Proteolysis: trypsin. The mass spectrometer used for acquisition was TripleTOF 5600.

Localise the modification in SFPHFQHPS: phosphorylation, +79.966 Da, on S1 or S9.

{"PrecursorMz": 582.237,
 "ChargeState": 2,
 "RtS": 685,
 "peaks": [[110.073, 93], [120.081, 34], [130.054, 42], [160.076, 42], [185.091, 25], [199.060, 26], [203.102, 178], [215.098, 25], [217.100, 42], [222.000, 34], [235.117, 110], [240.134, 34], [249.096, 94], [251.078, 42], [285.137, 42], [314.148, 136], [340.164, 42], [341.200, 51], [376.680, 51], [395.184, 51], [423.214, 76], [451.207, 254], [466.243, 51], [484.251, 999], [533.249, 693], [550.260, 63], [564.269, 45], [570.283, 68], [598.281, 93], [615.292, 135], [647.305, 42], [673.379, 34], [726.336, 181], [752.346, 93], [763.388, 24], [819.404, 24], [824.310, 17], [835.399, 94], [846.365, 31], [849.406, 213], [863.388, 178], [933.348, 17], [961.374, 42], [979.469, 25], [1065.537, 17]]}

S1 accounts for y2 at 203.102, y5 at 615.292 and y7 at 849.406, which S9 cannot do. site: S1 | peptide: S[+79.9663]FPHFQHPS.

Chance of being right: 99%
Peak identities: 110.073 [imm. H], 120.081 [imm. F], 185.091 [y2-H2O], 203.102 [y2], 217.100 [b2-H3PO4], 285.137 [int. HF], 314.148 [b3-H3PO4], 340.164 [y3], 376.680 [y6++], 451.207 [b4-H3PO4], 533.249 [precursor-H3PO4++], 598.281 [b5-H3PO4], 615.292 [y5], 647.305 [int. PHFQH], 726.336 [b6-H3PO4], 752.346 [y6], 824.310 [b6], 849.406 [y7], 863.388 [b7-H3PO4], 961.374 [b7]